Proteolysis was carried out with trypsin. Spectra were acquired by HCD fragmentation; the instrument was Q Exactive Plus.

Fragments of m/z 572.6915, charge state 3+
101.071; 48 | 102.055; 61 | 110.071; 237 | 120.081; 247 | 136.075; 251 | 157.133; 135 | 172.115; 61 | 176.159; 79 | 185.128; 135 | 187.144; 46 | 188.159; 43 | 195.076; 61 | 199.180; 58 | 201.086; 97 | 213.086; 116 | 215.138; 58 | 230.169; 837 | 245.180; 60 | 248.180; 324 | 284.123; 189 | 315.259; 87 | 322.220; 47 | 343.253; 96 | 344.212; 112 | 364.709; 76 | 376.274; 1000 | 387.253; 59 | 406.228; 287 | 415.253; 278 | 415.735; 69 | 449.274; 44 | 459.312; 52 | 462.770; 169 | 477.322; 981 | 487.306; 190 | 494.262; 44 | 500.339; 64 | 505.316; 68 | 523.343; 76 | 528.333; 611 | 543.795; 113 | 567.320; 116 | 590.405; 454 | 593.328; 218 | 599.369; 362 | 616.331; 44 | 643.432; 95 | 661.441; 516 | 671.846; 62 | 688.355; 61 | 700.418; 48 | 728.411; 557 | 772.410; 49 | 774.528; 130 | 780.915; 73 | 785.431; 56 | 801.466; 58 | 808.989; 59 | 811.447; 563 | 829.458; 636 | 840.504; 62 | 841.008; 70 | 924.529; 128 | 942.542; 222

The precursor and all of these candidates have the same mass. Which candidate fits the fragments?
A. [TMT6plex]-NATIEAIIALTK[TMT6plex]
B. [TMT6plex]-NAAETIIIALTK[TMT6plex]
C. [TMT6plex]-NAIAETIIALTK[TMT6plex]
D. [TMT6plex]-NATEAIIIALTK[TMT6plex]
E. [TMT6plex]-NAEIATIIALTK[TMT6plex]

The answer is C.

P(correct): 0.99
Fragment annotation: y1 376.274; y2 477.322; tag ion 230.169; b6 829.458; b3 528.333; b6-H2O 811.447; b5 728.411; y4 661.441; y3 590.405; b4 599.369; b2 415.253; b7 942.542; int(AI-CO) 157.133; int(AI) 185.128; y5 774.528; b7-H2O 924.529; b1 344.212; int(AE) 201.086; y4-H2O 643.432; a3 500.339; immonium E 102.055; a2 387.253; a6 801.466; int(TI) 215.138; y2-H2O 459.312; a5 700.418; y4-H2O^2+ 322.220; int(TI-CO) 187.144